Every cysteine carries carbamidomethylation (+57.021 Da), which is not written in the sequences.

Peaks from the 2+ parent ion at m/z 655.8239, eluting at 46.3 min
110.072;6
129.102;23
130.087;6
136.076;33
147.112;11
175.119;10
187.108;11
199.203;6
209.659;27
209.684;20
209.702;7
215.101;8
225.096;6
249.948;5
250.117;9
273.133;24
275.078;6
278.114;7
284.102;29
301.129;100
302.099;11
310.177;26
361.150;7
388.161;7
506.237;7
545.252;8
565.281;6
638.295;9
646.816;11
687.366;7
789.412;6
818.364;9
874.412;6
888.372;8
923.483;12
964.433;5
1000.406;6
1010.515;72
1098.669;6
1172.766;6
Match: YHSSGLNEIYK
Posterior probability: 99%
Calculated monoisotopic mass: 1309.6303 Da | Precursor mass error: +2.3 ppm | Explained intensity: 58% | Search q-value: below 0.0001
Interpreted peaks: 110.072: imm H, 129.102: y1-H2O, 130.087: y1-NH3, 136.076: imm Y, 147.112: y1, 225.096: HS internal, 273.133: a2, 301.129: b2, 310.177: y2, 388.161: b3, 565.281: y10-H2O²⁺, 646.816: prec-H2O²⁺, 923.483: y8, 1010.515: y9

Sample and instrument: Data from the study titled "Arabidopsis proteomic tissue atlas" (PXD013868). Sample origin: Arabidopsis thaliana. Experimental condition: strain: Columbia-0; genotype: wild type. Proteins were subjected to digestion with trypsin. Peptides were fragmented with HCD and the spectra were recorded on Q Exactive HF.